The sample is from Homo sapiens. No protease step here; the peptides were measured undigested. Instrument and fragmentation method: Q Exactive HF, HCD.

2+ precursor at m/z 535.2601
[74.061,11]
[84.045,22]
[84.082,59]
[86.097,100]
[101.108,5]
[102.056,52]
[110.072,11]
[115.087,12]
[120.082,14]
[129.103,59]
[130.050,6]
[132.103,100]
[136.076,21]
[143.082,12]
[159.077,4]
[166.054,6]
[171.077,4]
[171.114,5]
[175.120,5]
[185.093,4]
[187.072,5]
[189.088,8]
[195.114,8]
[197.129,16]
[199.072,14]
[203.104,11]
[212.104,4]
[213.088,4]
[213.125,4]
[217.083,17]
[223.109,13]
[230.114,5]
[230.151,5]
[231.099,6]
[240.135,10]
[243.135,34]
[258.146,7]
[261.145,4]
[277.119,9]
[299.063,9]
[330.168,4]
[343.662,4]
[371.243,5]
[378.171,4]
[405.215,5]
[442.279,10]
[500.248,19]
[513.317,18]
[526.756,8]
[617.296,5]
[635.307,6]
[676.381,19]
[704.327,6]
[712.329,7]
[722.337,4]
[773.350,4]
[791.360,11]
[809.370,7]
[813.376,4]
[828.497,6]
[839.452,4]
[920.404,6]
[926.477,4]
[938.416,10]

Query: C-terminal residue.
Leucine or isoleucine, i.e. L/I.

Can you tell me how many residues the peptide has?
Residue count: 9.

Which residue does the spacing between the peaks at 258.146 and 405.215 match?
A difference of 147.069 is observed; it matches phenylalanine (F), residue mass 147.068.

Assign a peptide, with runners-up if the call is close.
KEFETSSEL
P(correct): 0.99

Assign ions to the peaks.
ion	m/z
y1	132.10
imm. L/I	86.10
imm. K-NH3	84.08
imm. E	102.06
y2-H2O	243.14
imm. E-H2O	84.05
imm. F	120.08
b7-H2O	791.36
imm. T	74.06
b2-H2O	240.14
b8	938.42
b7	809.37
b2	258.15
b6-H2O	704.33
b5	635.31
b8-H2O	920.40
b5-H2O	617.30
b3	405.22
a1	101.11
a2	230.15
b6	722.34
y2	261.15
y3-H2O	330.17

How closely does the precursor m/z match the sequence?
The error is +7.6 ppm relative to the theoretical m/z of 535.2560.